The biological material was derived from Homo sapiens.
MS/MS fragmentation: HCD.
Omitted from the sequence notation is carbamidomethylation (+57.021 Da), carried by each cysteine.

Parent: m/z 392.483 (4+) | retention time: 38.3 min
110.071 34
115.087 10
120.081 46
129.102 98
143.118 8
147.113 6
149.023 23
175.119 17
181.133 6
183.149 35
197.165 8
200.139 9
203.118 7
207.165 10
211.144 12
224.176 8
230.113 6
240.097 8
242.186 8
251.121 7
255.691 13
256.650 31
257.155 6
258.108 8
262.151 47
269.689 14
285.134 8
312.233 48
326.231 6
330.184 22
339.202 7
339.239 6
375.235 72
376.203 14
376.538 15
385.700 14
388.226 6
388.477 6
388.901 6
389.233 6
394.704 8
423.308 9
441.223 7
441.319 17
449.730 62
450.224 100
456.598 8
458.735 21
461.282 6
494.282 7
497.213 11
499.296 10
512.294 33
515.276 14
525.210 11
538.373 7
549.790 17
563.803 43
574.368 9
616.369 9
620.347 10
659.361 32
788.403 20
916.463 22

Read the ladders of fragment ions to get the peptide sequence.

Precursor m/z 392.483 at 4+ works out to 1565.903 Da neutral mass.

We read the y series from the C-terminus, starting from water plus a proton (19.018):
y1 175.119: +156.101 = R
y2 262.151: +87.032 = S
y3 375.235: +113.084 = L/I
y4 512.294: +137.059 = H
y5 659.361: +147.067 = F
y6 788.403: +129.042 = E
y7 916.463: +128.060 = Q
The whole peptide (MH+) lies 650.45 above the last y ion, matching a gap (residues unknown)

Reading the b ions from the N-terminus, with a proton (1.007) as the start:
b2 200.139: +199.132 = a gap consistent with A + K
b4 441.319: +241.180 = a gap consistent with K + L/I
b5 538.373: +97.054 = P

Given the precursor mass, the b ion at 538.373 and the y ion at 916.463 break bonds that are 113.08 apart: L/I

The steps fix [199.132][241.180]PLQEFHLSR, where a mass stands for residues that they leave open. L stands for leucine or isoleucine, which have the same mass.

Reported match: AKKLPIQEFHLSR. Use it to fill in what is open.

199.132 = AK (calculated 199.132)
241.180 = KL (calculated 241.179)
Peptide mass: 1565.904 Da (calculated).

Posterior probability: 0.99
Fragment assignments:
110.071  immonium H
120.081  immonium F
175.119  y1+
183.149  int(LP-CO)
200.139  b2+
211.144  int(LP)
230.113  int(QE-CO)
240.097  int(QE-H2O)
242.186  int(KL)
256.650  y4++
258.108  int(QE)
262.151  y2+
269.689  b5++
285.134  int(FH)
326.231  b6++
330.184  y5++
339.202  int(PIQ)
339.239  int(KLP)
375.235  y3+
376.203  y9+++
376.538  y9+++ iso1
385.700  y6-H2O++
388.226  parent-NH3++++
388.477  parent-NH3++++ iso1
394.704  y6++
423.308  b4-H2O+
441.319  b4+
449.730  y7-H2O++
450.224  y7-NH3++
456.598  y11+++
458.735  y7++
494.282  y4-H2O+
499.296  y12+++
512.294  y4+
515.276  y8++
538.373  b5+
563.803  y9++
620.347  y10++
659.361  y5+
788.403  y6+
916.463  y7+